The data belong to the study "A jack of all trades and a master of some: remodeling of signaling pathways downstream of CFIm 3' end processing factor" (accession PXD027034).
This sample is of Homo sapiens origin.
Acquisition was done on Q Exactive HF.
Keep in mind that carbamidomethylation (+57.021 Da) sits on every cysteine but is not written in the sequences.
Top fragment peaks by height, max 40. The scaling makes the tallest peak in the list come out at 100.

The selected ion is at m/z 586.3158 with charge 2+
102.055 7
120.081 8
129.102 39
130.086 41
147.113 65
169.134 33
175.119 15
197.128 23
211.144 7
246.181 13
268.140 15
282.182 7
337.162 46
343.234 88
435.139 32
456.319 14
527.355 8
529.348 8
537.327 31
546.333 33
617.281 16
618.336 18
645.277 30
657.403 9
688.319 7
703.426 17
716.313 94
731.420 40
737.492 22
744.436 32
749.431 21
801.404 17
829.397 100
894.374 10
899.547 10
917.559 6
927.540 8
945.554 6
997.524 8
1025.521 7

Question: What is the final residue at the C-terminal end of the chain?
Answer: Lysine, written K.

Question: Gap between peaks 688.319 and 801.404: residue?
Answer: Measured gap 113.085 versus residue mass 113.084: a match to leucine or isoleucine (L/I).

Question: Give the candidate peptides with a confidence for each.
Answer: LEKLARS[+79.9663]FK, probability 0.99

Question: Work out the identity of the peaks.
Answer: 147.113 y1, 617.281 y4, 688.319 y5, 801.404 y6, 1025.521 b8, 129.102 y1-H2O, 130.086 y1-NH3, 703.426 y6-H3PO4, 927.540 b8-H3PO4, 343.234 a3, 997.524 a8, 537.327 precursor-H3PO4^2+, 102.055 immonium E, 120.081 immonium F

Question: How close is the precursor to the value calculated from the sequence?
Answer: Taking 586.3154 as the calculated m/z, the error equals +0.7 ppm.

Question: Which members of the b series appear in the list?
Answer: b8.